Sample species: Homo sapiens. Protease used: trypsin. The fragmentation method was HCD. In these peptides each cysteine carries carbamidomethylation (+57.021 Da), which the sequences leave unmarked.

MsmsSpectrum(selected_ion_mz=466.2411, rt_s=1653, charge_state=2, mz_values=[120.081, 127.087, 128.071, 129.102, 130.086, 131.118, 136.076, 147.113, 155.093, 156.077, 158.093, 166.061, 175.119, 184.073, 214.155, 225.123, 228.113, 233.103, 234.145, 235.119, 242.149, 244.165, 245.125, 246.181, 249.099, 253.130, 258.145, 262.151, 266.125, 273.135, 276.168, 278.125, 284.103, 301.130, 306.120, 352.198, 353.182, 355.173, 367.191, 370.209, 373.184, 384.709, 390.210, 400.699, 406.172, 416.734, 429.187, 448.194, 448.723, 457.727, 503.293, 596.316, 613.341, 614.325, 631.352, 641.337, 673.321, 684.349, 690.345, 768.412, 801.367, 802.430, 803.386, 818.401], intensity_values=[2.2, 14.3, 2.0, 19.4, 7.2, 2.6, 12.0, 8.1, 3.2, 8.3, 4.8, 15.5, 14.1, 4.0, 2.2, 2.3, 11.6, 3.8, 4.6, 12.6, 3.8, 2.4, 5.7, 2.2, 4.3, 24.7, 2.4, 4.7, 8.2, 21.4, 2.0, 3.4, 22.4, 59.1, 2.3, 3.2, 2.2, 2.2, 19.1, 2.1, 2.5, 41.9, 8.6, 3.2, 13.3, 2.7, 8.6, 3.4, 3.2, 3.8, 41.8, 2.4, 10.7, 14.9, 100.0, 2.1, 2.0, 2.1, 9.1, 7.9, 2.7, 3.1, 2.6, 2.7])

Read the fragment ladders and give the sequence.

The precursor has m/z 466.2411 and charge 2+, which gives a neutral mass of 930.468 Da.

For the y series, read from the C-terminus and start from water plus a proton (19.018):
y1 175.119: +156.101 = R
y2 262.151: +87.032 = S
y3 390.210: +128.059 = Q
y4 503.293: +113.083 = L/I
y5 631.352: +128.059 = Q
y6 768.412: +137.060 = H
Difference between MH+ and the last y ion: 163.06 = Y

Start at 1.007 (a proton) and follow the b series from the N-terminus:
b2 301.130: +300.123 = a gap that fits H + Y, or N + W (order open)
b3 429.187: +128.057 = Q

The peptide matched here is YHQLQSR; its mass is calculated as 930.467 Da. Telling L from I takes more than these masses.

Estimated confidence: very strong, 99%
Fragment annotation: 136.076 = imm(Y), 158.093 = y(1)-NH3, 175.119 = y(1), 214.155 = int QL-CO, 242.149 = int QL, 245.125 = y(2)-NH3, 262.151 = y(2), 266.125 = int HQ, 273.135 = a(2), 301.130 = b(2), 370.209 = int QLQ, 373.184 = y(3)-NH3, 384.709 = y(6)++, 390.210 = y(3), 429.187 = b(3), 457.727 = parent-NH3++, 503.293 = y(4), 613.341 = y(5)-H2O, 614.325 = y(5)-NH3, 631.352 = y(5), 768.412 = y(6)